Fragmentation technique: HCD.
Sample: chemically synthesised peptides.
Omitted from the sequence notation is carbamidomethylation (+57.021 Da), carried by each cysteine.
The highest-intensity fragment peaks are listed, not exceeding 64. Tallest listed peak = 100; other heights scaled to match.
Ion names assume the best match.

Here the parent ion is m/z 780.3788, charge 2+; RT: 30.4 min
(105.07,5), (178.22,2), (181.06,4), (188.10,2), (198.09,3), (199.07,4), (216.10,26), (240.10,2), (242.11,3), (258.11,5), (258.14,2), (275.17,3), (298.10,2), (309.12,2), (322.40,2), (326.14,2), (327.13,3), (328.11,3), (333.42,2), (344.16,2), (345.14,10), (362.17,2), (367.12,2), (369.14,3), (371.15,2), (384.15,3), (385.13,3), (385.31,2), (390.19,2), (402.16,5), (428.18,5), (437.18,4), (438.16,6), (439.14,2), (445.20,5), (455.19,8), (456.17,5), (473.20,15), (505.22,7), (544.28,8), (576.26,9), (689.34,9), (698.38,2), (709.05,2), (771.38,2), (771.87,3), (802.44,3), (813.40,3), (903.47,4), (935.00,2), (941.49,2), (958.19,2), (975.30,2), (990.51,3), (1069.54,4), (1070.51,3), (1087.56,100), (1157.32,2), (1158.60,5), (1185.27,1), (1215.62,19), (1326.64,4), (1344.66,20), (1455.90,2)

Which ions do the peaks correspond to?
275.17: y2+ +QK; 390.19: y3+ +D; 505.22: y4+ +D; 576.26: y5+ +A; 689.34: y6+ +L; 903.47: y8+ +TL; 990.51: y9+ +S; 1087.56: y10+ +P; 544.28: y10++; 1158.60: y11+ +A; 1215.62: y12+ +G; 1344.66: y13+ +E; 216.10: b2+ +SQ; 345.14: b3+ +E; 402.16: b4+ +G; 473.20: b5+ +A; 258.14: y2-NH3+; 1069.54: y10-H2O+; 1326.64: y13-H2O+; 198.09: b2-H2O+; 199.07: b2-NH3+; 327.13: b3-H2O+; 328.11: b3-NH3+; 384.15: b4-H2O+; 385.13: b4-NH3+; 455.19: b5-H2O+; 456.17: b5-NH3+; 188.10: a2+; 445.20: a5+; 771.38: p-H2O++; 771.87: p-NH3++; 240.10: int. QE-H2O; 258.11: int. QE

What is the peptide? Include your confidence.
SQEGAPSTLLADDQK, near certain, 99%

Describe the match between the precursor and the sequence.
A theoretical m/z of 780.3810 puts the error at -2.8 ppm.

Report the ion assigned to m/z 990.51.
That peak, m/z 990.51, is y9+: the last 9 residues (STLLADDQK), charge 1+.